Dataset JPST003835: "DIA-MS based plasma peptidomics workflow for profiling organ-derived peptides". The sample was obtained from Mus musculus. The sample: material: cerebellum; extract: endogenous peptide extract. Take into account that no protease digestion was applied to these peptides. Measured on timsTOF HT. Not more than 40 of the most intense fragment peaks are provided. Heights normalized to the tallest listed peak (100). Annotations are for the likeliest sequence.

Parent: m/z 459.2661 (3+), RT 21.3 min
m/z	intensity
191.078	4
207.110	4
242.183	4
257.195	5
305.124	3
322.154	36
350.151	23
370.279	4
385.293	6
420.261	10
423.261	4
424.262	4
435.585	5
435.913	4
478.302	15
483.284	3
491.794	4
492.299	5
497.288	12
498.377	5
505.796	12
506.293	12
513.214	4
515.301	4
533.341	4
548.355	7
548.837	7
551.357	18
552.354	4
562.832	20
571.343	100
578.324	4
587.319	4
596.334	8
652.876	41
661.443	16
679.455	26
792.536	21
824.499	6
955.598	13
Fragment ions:
571.34: y(8)^2
652.88: y(9)^2
322.15: YW-CO internal
679.46: y(5)
350.15: YW internal
792.54: y(6)
562.83: y(8)-NH3^2
551.36: y(4)
478.30: y(7)^2
955.60: y(7)
420.26: KKY internal
548.36: KKKY internal
385.29: KKK internal
498.38: LKKK internal
435.59: y(9)^3
370.28: LKK internal
423.26: y(3)
207.11: a(2)
513.21: YWY internal
Top hit: AYWYLKKKYI
Reliability: 99%
Theoretical neutral mass: 1374.7700 Da | Precursor error: +4.7 ppm | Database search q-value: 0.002 | Species: Mus musculus | Order not fixed by the main ion series: K8-I10